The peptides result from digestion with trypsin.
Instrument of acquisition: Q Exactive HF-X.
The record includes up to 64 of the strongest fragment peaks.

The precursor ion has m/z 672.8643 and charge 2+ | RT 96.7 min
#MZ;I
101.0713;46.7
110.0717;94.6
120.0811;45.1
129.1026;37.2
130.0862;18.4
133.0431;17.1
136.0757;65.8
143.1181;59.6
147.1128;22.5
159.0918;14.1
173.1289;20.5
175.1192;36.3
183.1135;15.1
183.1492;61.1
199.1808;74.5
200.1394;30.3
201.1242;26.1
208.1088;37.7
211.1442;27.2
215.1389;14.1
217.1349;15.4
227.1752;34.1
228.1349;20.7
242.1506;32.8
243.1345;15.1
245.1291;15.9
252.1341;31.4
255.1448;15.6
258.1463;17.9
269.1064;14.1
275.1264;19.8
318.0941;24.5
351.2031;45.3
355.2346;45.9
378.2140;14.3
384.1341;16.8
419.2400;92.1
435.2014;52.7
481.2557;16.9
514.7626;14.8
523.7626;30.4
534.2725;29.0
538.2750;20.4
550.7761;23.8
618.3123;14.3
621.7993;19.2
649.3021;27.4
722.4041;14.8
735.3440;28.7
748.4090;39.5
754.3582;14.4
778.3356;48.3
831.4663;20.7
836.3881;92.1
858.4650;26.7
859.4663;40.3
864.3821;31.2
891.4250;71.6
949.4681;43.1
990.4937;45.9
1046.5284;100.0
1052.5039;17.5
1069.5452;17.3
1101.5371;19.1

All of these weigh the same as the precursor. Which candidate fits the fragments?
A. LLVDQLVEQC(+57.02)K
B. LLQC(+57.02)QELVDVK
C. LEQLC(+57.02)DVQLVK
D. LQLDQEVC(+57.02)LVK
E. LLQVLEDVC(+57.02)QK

E, peptide LLQVLEDVC(+57.02)QK. The counts of b and y ions that match are 3 for A, 4 for B, 2 for C, 4 for D and 9 for E.

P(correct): 99%
Peaks accounted for: 199.1808 -> a2, 891.4250 -> y7, 435.2014 -> y3, 778.3356 -> y6, 101.0713 -> imm Q, 355.2346 -> b3, 990.4937 -> y8, 129.1026 -> y1-H2O, 227.1752 -> b2, 534.2725 -> y4, 649.3021 -> y5, 550.7761 -> y9-H2O^2, 147.1128 -> y1, 1101.5371 -> y9-NH3, 130.0862 -> y1-NH3, 258.1463 -> y2-NH3, 133.0431 -> imm C(cam)